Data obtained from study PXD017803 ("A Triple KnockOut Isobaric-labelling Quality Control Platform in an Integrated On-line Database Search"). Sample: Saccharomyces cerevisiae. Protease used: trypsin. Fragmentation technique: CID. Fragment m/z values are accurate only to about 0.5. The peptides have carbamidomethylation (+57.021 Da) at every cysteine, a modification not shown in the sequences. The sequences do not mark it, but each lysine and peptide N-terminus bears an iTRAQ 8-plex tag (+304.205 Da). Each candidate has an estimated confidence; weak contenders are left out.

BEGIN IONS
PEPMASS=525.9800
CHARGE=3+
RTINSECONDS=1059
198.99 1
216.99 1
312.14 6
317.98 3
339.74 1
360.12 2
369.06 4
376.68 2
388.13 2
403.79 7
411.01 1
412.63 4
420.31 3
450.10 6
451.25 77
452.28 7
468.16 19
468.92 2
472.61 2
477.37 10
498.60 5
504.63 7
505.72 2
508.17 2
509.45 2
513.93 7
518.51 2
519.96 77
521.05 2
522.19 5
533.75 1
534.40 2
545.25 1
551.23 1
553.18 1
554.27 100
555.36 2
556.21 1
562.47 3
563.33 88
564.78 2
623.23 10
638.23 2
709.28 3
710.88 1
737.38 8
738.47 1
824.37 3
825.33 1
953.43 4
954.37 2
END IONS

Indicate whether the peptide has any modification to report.
None to report.

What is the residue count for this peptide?
It has 9 residues.

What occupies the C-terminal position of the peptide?
Lysine [K].

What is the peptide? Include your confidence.
VFSVSETAK, probability 99%

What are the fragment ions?
ion	m/z
b(8)-H2O++	554.27
b(8)++	563.33
y(1)	451.25
parent-H2O+++	519.96
b(6)-H2O++	468.16
b(6)++	477.37
y(3)	623.23
b(4)	737.38
b(5)-H2O++	403.79
y(1) iso1	452.28
y(3)++	312.14
y(2)	522.19
b(5)++	412.63
b(4)++	369.06
b(6)	953.43
y(5)++	420.31
b(5)	824.37
y(4)++	376.68
b(6) iso1	954.37
b(5) iso1	825.33
b(4) iso1	738.47